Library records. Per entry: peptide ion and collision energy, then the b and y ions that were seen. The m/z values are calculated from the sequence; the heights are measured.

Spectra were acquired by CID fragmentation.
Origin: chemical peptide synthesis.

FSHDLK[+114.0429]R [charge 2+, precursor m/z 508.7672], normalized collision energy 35
175.119(0.03) <y(1)>, 235.108(0.01) <b(2)>
372.167(0.03) <b(3)>, 391.717(1.00) <y(5)++>
417.257(0.07) <y(2)>, 435.233(0.20) <y(6)++>
487.194(0.05) <b(4)>, 530.341(0.07) <y(3)>
600.278(0.02) <b(5)>, 645.368(0.21) <y(4)>
782.427(0.06) <y(5)>, 842.416(0.02) <b(6)>

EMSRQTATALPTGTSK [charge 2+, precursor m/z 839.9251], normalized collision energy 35
335.193(0.02) <y(3)>, 392.214(0.04) <y(4)>
493.262(0.02) <y(5)>, 504.223(0.03) <b(4)>
590.314(0.63) <y(6)>, 632.282(0.01) <b(5)>
666.367(0.02) <y(13)++>, 703.398(0.12) <y(7)>
709.884(0.04) <y(14)++>, 723.356(0.01) <b(14)++>
733.330(0.03) <b(6)>, 766.872(0.03) <b(15)++>
774.436(0.09) <y(8)>, 775.404(0.20) <y(15)++>
804.367(0.07) <b(7)>, 875.483(0.07) <y(9)>
905.415(0.09) <b(8)>, 946.520(0.04) <y(10)>
976.452(0.17) <b(9)>, 1047.568(0.03) <y(11)>
1089.536(1.00) <b(10)>, 1175.627(0.02) <y(12)>
1186.589(0.01) <b(11)>, 1287.636(0.06) <b(12)>
1344.658(0.04) <b(13)>, 1445.705(0.05) <b(14)>
1532.737(0.02) <b(15)>

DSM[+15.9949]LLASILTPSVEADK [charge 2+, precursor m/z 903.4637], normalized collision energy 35
333.177(0.01) <y(3)>, 350.102(0.02) <b(3)>
462.219(0.04) <y(4)>, 463.186(0.03) <b(4)>
576.270(0.07) <b(5)>, 647.307(0.11) <b(6)>
648.320(0.03) <y(6)>, 734.339(0.07) <b(7)>
745.373(0.91) <y(7)>, 802.434(0.02) <y(15)++>
846.420(1.00) <y(8)>, 847.423(0.39) <b(8)>
959.504(0.79) <y(9)>, 960.507(0.61) <b(9)>
1061.555(0.51) <b(10)>, 1072.589(0.12) <y(10)>
1159.620(0.19) <y(11)>, 1230.658(0.16) <y(12)>
1343.742(0.02) <y(13)>, 1344.708(0.04) <b(13)>
1473.750(0.02) <b(14)>, 1659.815(0.01) <b(16)>

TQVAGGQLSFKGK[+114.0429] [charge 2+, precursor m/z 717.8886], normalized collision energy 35
230.114(0.38) <b(2)>, 261.156(0.12) <y(1)>
318.177(0.33) <y(2)>, 329.182(0.33) <b(3)>
397.232(0.02) <y(6)++>, 400.219(0.15) <b(4)>
446.272(0.37) <y(3)>, 457.241(0.07) <b(5)>
461.261(0.02) <y(7)++>, 489.772(0.02) <y(8)++>
514.262(0.05) <b(6)>, 518.283(0.03) <y(9)++>
553.801(0.06) <y(10)++>, 593.341(0.51) <y(4)>
603.336(0.51) <y(11)++>, 642.321(0.15) <b(7)>
667.365(0.04) <y(12)++>, 680.373(1.00) <y(5)>
755.405(0.26) <b(8)>, 793.457(0.65) <y(6)>
842.437(0.14) <b(9)>, 921.515(0.14) <y(7)>
978.537(0.38) <y(8)>, 989.505(0.13) <b(10)>
1035.558(0.96) <y(9)>, 1106.595(0.99) <y(10)>
1117.600(0.16) <b(11)>, 1174.621(0.12) <b(12)>
1205.664(0.53) <y(11)>

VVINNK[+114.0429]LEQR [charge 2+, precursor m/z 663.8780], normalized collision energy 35
199.144(0.05) <b(2)>, 303.178(0.20) <y(2)>
312.228(0.06) <b(3)>, 426.271(0.04) <b(4)>
432.220(0.27) <y(3)>, 451.246(0.05) <y(6)++>
508.268(0.18) <y(7)++>, 512.793(0.01) <b(8)++>
540.314(0.04) <b(5)>, 545.304(0.27) <y(4)>
564.810(1.00) <y(8)++>, 576.822(0.54) <b(9)++>
614.344(0.37) <y(9)++>, 782.452(0.09) <b(6)>
787.442(0.15) <y(5)>, 895.536(0.14) <b(7)>
901.485(0.21) <y(6)>, 1015.528(0.37) <y(7)>
1024.579(0.12) <b(8)>, 1128.612(0.16) <y(8)>
1152.637(0.08) <b(9)>

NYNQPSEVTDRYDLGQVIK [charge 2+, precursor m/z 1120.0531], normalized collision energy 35
359.265(0.05) <y(3)>, 392.156(0.04) <b(3)>
487.324(0.04) <y(4)>, 520.215(0.06) <b(4)>
544.345(0.09) <y(5)>, 603.828(0.01) <y(10)++>
617.268(0.03) <b(5)>, 657.429(0.61) <y(6)>
703.886(0.01) <y(12)++>, 704.300(0.02) <b(6)>
734.329(0.01) <b(12)++>, 768.407(0.01) <y(13)++>
772.456(0.07) <y(7)>, 811.923(0.04) <y(14)++>
833.342(0.05) <b(7)>, 848.384(0.02) <b(14)++>
860.449(0.26) <y(15)++>, 876.895(0.03) <b(15)++>
924.479(0.07) <y(16)++>, 932.411(0.13) <b(8)>
935.520(0.06) <y(8)>, 940.924(0.16) <b(16)++>
981.500(0.49) <y(17)++>, 990.458(0.27) <b(17)++>
1033.458(0.03) <b(9)>, 1047.000(0.17) <b(18)++>
1063.032(0.24) <y(18)++>, 1091.621(0.63) <y(9)>
1148.485(0.10) <b(10)>, 1206.648(0.06) <y(10)>
1304.587(0.07) <b(11)>, 1307.695(0.14) <y(11)>
1406.764(0.14) <y(12)>, 1467.650(0.07) <b(12)>
1535.806(0.03) <y(13)>, 1582.677(1.00) <b(13)>
1622.838(0.04) <y(14)>, 1695.761(0.19) <b(14)>
1719.891(0.47) <y(15)>, 1752.782(0.08) <b(15)>
1847.950(0.02) <y(16)>, 1880.841(0.11) <b(16)>
1961.993(0.01) <y(17)>, 1979.909(0.14) <b(17)>

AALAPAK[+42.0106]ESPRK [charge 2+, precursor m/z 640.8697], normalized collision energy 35
256.166(0.16) <b(3)>, 327.203(0.09) <b(4)>
393.727(0.02) <y(6)++>, 400.267(0.06) <y(3)>
424.255(0.01) <b(5)>, 429.246(0.02) <y(7)++>
477.772(0.81) <y(8)++>, 487.299(0.13) <y(4)>
495.293(0.02) <b(6)>, 513.291(0.42) <y(9)++>
567.817(0.02) <b(11)++>, 569.833(0.28) <y(10)++>
605.351(0.05) <y(11)++>, 616.341(0.11) <y(5)>
665.398(0.03) <b(7)>, 786.447(0.07) <y(6)>
794.441(0.05) <b(8)>, 857.484(0.05) <y(7)>
881.473(0.02) <b(9)>, 954.537(1.00) <y(8)>
1025.574(0.11) <y(9)>, 1134.627(0.03) <b(11)>
1138.658(0.01) <y(10)>

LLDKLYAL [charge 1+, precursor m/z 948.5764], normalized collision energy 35
342.202(0.02) <b(3)>, 470.297(0.12) <b(4)>
583.381(0.30) <b(5)>, 607.381(0.05) <y(5)>
722.408(0.07) <y(6)>, 746.445(0.66) <b(6)>
817.482(1.00) <b(7)>, 835.492(0.02) <y(7)>

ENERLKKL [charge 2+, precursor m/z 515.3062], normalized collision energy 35
244.093(0.02) <b(2)>, 260.197(0.26) <y(2)>
329.242(0.03) <y(5)++>, 373.135(0.01) <b(3)>
385.711(0.08) <b(6)++>, 388.292(0.04) <y(3)>
393.763(0.02) <y(6)++>, 449.759(1.00) <b(7)++>
450.785(0.07) <y(7)++>, 501.376(0.06) <y(4)>
529.237(0.02) <b(4)>, 642.321(0.05) <b(5)>
657.477(0.04) <y(5)>, 770.416(0.49) <b(6)>
786.520(0.02) <y(6)>

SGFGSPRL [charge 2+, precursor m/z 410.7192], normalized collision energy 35
145.061(0.03) <b(2)>, 292.129(0.37) <b(3)>
338.692(0.92) <y(6)++>, 345.172(0.03) <b(7)++>
349.151(0.12) <b(4)>, 367.203(0.04) <y(7)++>
385.256(0.32) <y(3)>, 436.183(0.11) <b(5)>
472.288(0.22) <y(4)>, 529.309(1.00) <y(5)>
676.378(0.11) <y(6)>, 689.337(0.02) <b(7)>
733.399(0.02) <y(7)>